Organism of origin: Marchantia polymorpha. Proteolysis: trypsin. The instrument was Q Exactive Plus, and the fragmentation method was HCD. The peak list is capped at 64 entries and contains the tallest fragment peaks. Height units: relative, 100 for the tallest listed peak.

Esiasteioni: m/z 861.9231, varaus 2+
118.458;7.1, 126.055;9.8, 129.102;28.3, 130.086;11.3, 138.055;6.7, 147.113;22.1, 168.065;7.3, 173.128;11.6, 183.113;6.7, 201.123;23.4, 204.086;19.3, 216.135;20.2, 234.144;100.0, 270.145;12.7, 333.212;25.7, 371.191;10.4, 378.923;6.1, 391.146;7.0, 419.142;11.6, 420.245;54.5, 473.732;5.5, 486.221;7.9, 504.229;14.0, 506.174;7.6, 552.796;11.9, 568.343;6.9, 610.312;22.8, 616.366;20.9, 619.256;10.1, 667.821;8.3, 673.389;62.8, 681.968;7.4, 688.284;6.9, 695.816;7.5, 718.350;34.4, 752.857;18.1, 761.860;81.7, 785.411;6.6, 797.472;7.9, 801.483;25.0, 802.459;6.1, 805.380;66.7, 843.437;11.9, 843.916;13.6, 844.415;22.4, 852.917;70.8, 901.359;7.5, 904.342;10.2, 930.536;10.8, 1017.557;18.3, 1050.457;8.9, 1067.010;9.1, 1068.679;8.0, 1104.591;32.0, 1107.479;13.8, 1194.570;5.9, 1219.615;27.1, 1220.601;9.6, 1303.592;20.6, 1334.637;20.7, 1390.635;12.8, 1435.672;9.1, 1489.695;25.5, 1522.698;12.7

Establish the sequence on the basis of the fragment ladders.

Neutral mass 1721.832 Da (precursor m/z 861.9231, 2+).

y ladder from the C-terminus, baseline water + proton = 19.018:
y1 147.113: +128.095 = K
y2 234.144: +87.031 = S
y3 333.212: +99.068 = V
y4 420.245: +87.033 = S
y6 616.366: +196.121 = possibly P + V
y7 673.389: +57.023 = G
y8 801.483: +128.094 = K
y9 930.536: +129.053 = E
y10 1017.557: +87.021 = S
y11 1104.591: +87.034 = S
y12 1219.615: +115.024 = D
y13 1334.637: +115.022 = D
y14 1435.672: +101.035 = T
y15 1522.698: +87.026 = S
From the last y ion to the whole peptide (MH+): 200.14 = a stretch of undetermined residues

Reading from the N-terminal end, the b series starts at a proton (1.007):
b2 201.123: +200.116 = possibly L/I + S, or T + V
b(n) 504.229: +303.106 = a stretch of undetermined residues
b(n) 619.256: +115.027 = D
b(n) 1050.457: +431.201 = a stretch of undetermined residues
b(n) 1107.479: +57.022 = G
b(n) 1303.592: +196.113 = possibly P + V
b(n) 1390.635: +87.043 = S
b(n) 1489.695: +99.060 = V
MH+ less water exceeds the last b ion by 215.13, corresponding to possibly K + S

Together the steps give {200.116}STDDSSEKG{196.113}SVSK, with each open stretch written as its mass.

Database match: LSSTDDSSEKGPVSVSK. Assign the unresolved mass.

- LS: calculated 200.116, observed 200.116
- PV: calculated 196.121, observed 196.113
Peptide mass: 1721.832 Da (calculated).

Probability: 0.99
Peak labels: {"y_1-H2O": 129.102, "y_1-NH3": 130.086, "y_1": 147.113, "a_2": 173.128, "b_2-H2O": 183.113, "b_2": 201.123, "y_2-H2O": 216.135, "y_2": 234.144, "b_3-H2O": 270.145, "y_3": 333.212, "b_4-H2O": 371.191, "SSTD internal": 391.146, "STDD internal": 419.142, "y_4": 420.245, "b_5-H2O": 486.221, "b_5": 504.229, "y_11²⁺": 552.796, "y_12²⁺": 610.312, "y_6": 616.366, "b_6": 619.256, "y_13²⁺": 667.821, "y_7": 673.389, "b_7-H2O": 688.284, "b_14²⁺": 695.816, "y_14²⁺": 718.350, "y_15-H2O²⁺": 752.857, "y_15²⁺": 761.860, "y_8": 801.483, "y_16²⁺": 805.380, "precursor-H2O²⁺": 852.917, "b_9-H2O": 904.342, "y_9": 930.536, "y_10": 1017.557, "b_10": 1050.457, "y_11": 1104.591, "b_11": 1107.479, "y_12": 1219.615, "b_13": 1303.592, "y_13": 1334.637, "b_14": 1390.635, "y_14": 1435.672, "b_15": 1489.695, "y_15": 1522.698}